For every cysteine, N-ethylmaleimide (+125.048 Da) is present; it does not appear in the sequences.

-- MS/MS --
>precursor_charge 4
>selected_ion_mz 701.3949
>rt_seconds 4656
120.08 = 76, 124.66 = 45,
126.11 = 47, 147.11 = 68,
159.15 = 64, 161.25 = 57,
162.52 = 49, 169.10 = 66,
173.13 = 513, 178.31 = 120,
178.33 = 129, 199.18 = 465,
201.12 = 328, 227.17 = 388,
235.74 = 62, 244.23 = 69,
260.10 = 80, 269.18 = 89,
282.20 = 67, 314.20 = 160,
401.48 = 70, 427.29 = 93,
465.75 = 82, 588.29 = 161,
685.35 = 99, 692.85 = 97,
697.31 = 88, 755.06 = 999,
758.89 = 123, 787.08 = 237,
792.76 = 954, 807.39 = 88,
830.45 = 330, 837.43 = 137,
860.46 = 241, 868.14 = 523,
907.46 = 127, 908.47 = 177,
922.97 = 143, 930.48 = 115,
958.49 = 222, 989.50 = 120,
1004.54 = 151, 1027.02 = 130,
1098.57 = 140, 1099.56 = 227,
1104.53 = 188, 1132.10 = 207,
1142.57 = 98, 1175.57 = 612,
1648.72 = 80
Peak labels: 120.08 is Imm-F, 173.13 is a2, 199.18 is int. LL-CO, 201.12 is b2, 227.17 is int. LL, 314.20 is b3, 427.29 is b4, 755.06 is y20³⁺, 758.89 is y13²⁺, 792.76 is y21³⁺, 830.45 is y22³⁺, 868.14 is y23³⁺, 922.97 is y16²⁺, 958.49 is y17²⁺, 1027.02 is y18²⁺, 1132.10 is y20²⁺
Assignment: SLLILPLHANLTSQEQTAVFRPTPR (0.90)
Mods: none; Formula: C126H208N36O36; Intensity explained: 57%; Bonds covered: 8 of 24; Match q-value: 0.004; Specificity: one end was not made by the enzyme; Order not shown by the fragments: S1-L2, P6-L7, N10-T12, S13-R25

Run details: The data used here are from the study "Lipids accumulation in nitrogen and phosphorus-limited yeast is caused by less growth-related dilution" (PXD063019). The study's record names Yarrowia lipolytica and Rhodotorula toruloides. Sample details: strain: IFO0880; material: cells; method: label-free data-dependent acquisition, Orbitrap Fusion Lumos. Digest: trypsin. Precursors were fragmented using HCD.